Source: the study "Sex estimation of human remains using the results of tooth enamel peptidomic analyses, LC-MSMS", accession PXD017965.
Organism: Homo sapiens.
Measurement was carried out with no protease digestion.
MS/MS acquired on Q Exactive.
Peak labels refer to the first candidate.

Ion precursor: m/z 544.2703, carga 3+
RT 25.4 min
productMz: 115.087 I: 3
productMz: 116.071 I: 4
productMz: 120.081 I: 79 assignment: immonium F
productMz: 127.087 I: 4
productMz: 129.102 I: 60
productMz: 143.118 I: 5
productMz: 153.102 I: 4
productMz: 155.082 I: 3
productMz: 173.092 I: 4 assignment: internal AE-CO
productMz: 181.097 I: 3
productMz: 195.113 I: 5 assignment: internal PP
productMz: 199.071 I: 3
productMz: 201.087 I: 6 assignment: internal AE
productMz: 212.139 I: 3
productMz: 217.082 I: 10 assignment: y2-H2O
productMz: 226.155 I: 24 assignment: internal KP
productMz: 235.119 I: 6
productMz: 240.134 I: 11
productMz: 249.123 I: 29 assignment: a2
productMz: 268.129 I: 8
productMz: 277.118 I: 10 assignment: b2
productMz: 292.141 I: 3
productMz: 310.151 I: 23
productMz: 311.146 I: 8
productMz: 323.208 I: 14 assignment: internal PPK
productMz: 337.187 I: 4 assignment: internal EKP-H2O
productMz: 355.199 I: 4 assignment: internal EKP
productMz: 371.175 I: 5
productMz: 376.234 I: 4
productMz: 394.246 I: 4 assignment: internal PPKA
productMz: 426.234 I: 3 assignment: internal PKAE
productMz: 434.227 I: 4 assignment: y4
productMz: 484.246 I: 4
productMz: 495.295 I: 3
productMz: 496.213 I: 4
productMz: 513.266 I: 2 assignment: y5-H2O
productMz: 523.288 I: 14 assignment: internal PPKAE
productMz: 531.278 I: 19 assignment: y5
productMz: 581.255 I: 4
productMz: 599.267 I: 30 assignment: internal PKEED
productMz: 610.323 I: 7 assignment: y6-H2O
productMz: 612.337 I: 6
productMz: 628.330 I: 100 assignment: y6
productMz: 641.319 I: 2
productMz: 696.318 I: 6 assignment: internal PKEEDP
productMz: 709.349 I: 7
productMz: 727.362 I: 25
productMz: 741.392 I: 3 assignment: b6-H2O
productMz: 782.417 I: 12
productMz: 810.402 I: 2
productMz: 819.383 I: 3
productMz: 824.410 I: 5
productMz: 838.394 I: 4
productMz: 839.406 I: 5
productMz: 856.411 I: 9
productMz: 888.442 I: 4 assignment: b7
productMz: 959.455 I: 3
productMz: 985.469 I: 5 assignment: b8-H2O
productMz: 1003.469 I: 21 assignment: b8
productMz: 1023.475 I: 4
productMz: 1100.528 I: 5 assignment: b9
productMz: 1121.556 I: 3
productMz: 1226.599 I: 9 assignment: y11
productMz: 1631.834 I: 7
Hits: {"FEKPKEEDPPKAES": "90%"}
Modified residues: none | Chemical formula: C72H111N17O26 | Monoisotopic mass: 1629.7886 Da | Bond coverage: 6 of 13 | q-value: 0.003